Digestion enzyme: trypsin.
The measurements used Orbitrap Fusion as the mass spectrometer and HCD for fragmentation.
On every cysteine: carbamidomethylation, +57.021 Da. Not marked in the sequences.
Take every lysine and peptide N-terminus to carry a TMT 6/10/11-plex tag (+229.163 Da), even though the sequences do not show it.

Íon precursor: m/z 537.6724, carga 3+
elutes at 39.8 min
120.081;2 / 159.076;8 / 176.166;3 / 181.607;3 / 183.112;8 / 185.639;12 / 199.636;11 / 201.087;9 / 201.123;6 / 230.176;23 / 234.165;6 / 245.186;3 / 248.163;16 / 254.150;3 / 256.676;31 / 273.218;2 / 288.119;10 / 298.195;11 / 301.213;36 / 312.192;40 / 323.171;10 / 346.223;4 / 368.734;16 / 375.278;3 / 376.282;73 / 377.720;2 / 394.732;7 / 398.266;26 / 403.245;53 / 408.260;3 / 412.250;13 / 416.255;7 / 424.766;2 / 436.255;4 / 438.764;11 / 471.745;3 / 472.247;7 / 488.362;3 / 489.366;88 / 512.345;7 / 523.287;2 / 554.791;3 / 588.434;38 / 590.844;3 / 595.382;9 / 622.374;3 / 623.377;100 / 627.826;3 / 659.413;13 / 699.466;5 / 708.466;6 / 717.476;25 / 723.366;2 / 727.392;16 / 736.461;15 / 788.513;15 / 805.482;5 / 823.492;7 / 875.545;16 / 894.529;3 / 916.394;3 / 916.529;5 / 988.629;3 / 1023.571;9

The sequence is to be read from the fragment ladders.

Precursor record: m/z 537.6724 | charge 3+ | neutral mass 1609.995 Da.

With water plus a proton (19.018) as the starting point, the y ladder from the C-terminus reads:
y1 376.282: +357.264 = K(+229.16)
y2 489.366: +113.084 = L/I
y3 588.434: +99.068 = V
y4 717.476: +129.042 = E
y5 788.513: +71.037 = A
y6 875.545: +87.032 = S
y7 988.629: +113.084 = L/I
From the final y ion to the full peptide (MH+): 622.37 = a stretch that the mass alone does not identify

Stepping through the b ions from the N-terminus, beginning from a proton (1.007):
b1 301.213: +300.206 = A with the terminal +229.16
b2 398.266: +97.053 = P
b4 623.377: +225.111 = a gap, perhaps P + Q
b5 736.461: +113.084 = L/I
b6 823.492: +87.031 = S
b7 894.529: +71.037 = A
b8 1023.571: +129.042 = E
Interval from the last b ion to the full peptide (MH+ less H2O): 569.42 = a stretch that the mass alone does not identify

Combined: AP(225.111 Da)LSAEVLK. These steps give only the mass of each gap. Leu and Ile weigh the same, so both are written L.

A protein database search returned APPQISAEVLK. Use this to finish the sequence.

PQ accounts for the 225.111 gap (calc. 225.111).
The peptide's calculated mass is 1609.981 Da.

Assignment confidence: 0.99
Assignments: {"b4": 623.377, "y2": 489.366, "y1": 376.282, "y3": 588.434, "b1": 301.213, "b2": 398.266, "y4": 717.476, "y6": 875.545, "y5": 788.513, "b5": 736.461, "int PPQ": 323.171, "int SAE": 288.119, "a4": 595.382, "b8": 1023.571, "int AE": 201.087, "int IS-H2O": 183.112, "int SA": 159.076, "b6": 823.492, "int IS": 201.123, "a5": 708.466, "b6-H2O": 805.482, "y4-H2O": 699.466, "b7": 894.529, "y7": 988.629, "y2^2": 245.186, "a1": 273.218}